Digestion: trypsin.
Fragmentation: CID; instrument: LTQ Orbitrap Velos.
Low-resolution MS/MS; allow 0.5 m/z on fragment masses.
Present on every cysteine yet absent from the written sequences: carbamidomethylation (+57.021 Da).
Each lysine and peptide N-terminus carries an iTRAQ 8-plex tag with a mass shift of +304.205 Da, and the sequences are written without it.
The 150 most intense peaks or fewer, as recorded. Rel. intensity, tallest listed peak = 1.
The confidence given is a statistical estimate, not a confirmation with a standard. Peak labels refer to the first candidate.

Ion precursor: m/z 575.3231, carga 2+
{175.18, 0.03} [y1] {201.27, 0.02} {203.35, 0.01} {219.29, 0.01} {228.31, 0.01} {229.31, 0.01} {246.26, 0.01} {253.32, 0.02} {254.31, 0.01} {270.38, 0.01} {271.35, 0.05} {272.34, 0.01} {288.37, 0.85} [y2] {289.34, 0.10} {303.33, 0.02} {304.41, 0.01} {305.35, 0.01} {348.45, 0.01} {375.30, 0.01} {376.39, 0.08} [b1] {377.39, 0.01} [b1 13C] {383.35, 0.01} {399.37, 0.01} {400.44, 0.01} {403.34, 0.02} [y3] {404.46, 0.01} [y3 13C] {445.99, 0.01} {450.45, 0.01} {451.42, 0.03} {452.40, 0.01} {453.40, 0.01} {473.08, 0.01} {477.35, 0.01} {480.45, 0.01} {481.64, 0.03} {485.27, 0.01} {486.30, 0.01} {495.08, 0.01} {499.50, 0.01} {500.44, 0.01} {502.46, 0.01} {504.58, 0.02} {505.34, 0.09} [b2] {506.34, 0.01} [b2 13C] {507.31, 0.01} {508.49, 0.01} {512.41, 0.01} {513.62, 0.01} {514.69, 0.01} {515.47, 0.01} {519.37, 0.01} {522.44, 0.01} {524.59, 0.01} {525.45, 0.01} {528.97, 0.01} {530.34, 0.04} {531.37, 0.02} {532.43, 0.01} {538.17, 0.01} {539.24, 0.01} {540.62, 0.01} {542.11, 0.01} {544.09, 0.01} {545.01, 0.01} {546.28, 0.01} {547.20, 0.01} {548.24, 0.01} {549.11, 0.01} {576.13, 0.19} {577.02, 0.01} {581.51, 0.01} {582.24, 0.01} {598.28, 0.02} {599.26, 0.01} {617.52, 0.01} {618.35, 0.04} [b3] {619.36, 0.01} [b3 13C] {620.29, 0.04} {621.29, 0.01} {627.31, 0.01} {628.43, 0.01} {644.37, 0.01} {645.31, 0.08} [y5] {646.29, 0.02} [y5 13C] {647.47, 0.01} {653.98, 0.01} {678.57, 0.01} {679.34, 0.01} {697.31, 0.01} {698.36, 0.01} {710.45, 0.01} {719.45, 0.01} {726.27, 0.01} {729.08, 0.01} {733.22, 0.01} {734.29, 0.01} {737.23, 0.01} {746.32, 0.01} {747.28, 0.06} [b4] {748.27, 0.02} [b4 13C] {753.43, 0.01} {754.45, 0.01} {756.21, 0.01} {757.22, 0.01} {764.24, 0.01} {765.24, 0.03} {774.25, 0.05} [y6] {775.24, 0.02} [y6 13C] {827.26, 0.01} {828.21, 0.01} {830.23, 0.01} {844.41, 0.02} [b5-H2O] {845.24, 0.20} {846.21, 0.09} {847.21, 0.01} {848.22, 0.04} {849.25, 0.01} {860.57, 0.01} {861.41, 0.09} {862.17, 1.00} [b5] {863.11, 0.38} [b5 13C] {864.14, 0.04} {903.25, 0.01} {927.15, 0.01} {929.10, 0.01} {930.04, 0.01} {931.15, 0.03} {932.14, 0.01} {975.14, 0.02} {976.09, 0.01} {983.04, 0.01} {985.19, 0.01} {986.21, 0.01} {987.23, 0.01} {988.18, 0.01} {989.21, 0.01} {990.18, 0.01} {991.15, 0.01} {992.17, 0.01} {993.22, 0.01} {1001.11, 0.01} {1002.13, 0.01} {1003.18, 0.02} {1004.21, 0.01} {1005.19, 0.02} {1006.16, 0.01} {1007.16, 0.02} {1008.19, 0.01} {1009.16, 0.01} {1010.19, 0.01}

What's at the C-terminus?
Arginine (R)

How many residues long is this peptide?
Residue count: 7.

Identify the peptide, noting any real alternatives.
AELEDLR [98%]

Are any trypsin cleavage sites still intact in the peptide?
No.

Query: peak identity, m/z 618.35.
For m/z 618.35, the assignment is b3: the first 3 residues (AEL), charge 1+.

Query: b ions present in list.
b1, b2, b3, b4 and b5.

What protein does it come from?
E3 ubiquitin protein ligase (Rnf20, D3ZYQ9, Rattus norvegicus), residues 670 to 676 (other genes whose proteins hold it: 1).